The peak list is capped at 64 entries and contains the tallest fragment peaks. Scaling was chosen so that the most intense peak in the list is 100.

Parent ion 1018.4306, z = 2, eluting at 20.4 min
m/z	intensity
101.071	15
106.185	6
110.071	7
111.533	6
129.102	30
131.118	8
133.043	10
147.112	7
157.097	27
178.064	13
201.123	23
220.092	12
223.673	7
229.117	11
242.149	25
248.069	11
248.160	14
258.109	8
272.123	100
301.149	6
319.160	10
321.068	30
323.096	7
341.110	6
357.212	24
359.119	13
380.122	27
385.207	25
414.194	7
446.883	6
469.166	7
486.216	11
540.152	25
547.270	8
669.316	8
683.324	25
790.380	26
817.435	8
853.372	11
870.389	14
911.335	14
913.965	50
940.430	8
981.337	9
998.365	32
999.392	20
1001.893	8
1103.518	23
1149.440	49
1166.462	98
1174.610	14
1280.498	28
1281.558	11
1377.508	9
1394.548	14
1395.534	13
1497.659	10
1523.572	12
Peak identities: {"y2 +SN": 220.092, "y3 +C[Carbamidomethyl]": 380.122, "y4 +C[Carbamidomethyl]": 540.152, "y7 +RSQ": 911.335, "y8 +S": 998.365, "y10 +PA": 1166.462, "y11 +N": 1280.498, "y12 +N": 1394.548, "b2 +GV": 157.097, "b3 +D": 272.123, "b4 +L": 385.207, "b8": 870.389, "y8-NH3": 981.337, "y10-NH3": 1149.440, "y12-NH3": 1377.508, "b8-NH3": 853.372, "a2": 129.102, "a4": 357.212, "int DL-CO": 201.123, "int DL": 229.117, "int LQ": 242.149, "int C[Carbamidomethyl]S": 248.069, "int QE": 258.109, "int C[Carbamidomethyl]C[Carbamidomethyl]": 321.068, "int DLQE": 486.216, "immonium Q": 101.071, "immonium C(cam)": 133.043}
Potential peptides:
1. GVDLQENNPASRSQC[Carbamidomethyl]C[Carbamidomethyl]SN [secure]
Formula: C77H126N28O33S2; Monoisotopic mass: 2034.8484 Da; Mass error: -0.8 ppm; Intensity explained: 65%; Source protein: Ras-related protein Rab-5C (RAB5C, P51148); Residues: 199-216; Neutral mass: 2034.847 Da; Order not shown by the fragments: G1-V2, Q5-E6, P9-A10, R12-Q14, S17-N18

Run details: The origin of the sample is Homo sapiens. Sample conditions: run type: fraction series; strain: MHCC97H; material: cells; health: hepatocellular carcinoma; method: Q Exactive, data-dependent LC-MS/MS. Dissociation method: HCD.